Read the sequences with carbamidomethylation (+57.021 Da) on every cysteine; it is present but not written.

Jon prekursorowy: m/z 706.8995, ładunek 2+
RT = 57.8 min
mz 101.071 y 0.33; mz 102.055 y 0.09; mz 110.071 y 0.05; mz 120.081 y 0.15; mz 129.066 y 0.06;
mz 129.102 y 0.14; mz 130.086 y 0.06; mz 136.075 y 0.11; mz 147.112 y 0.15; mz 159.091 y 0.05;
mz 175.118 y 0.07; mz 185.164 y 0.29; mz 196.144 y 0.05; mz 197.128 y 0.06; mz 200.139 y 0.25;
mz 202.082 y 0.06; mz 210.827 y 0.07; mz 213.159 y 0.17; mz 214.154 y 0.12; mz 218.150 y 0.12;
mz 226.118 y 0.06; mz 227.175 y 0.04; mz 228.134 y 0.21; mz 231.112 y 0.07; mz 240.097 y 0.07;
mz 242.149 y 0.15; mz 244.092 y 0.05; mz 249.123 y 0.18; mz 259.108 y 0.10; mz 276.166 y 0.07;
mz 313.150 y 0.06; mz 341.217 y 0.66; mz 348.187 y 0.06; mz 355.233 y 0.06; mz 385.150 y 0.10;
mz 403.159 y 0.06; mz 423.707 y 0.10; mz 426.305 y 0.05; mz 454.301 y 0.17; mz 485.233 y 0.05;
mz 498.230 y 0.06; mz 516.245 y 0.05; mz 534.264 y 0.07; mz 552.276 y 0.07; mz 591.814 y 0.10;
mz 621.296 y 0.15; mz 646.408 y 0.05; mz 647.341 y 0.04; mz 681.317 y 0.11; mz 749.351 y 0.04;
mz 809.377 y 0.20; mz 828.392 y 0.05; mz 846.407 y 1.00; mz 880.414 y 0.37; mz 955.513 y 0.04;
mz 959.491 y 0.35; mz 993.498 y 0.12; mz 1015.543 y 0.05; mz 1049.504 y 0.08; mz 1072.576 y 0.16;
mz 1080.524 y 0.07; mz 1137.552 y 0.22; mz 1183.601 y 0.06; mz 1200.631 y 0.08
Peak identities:
- y7+, 846.407
- b3+, 341.217
- y8+, 959.491
- Imm-Q, 101.071
- a2+, 185.164
- int(VQ-CO), 200.139
- int(VQ), 228.134
- b2+, 213.159
- b4+, 454.301
- y9+, 1072.576
- int(QI), 242.149
- y5+, 621.296
- y1+, 147.112
- y1-H2O+, 129.102
- int(QI-CO), 214.154
- y7++, 423.707
- y10-H2O++, 591.814
- y10+, 1200.631
- y4+, 534.264
- int(QIL), 355.233
- int(PQ), 226.118
- y10-NH3+, 1183.601
- int(SN), 202.082
- int(PQS), 313.150
- y1-NH3+, 130.086
- y3+, 348.187
- a4+, 426.305
- y7-H2O+, 828.392
- Imm-W, 159.091
- y6+, 749.351
- int(IL), 227.175
First choice: LVQILPQSWSNK
Confidence: very strong, 99%
Alternative assignments: none found
Modified residues: none | Monoisotopic mass: 1411.7823 Da | Mass error: +1.5 ppm | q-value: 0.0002 | Precursor neutral mass: 1411.784 Da

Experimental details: Species: Actinia fragacea. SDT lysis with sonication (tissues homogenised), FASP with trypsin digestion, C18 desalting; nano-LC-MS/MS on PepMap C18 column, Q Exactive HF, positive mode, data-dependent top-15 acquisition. Recorded for this sample: material: nematocysts; extract: SDT buffer protein extract, trypsin digest. Proteolytic enzyme: trypsin. The spectra were recorded on Q Exactive HF.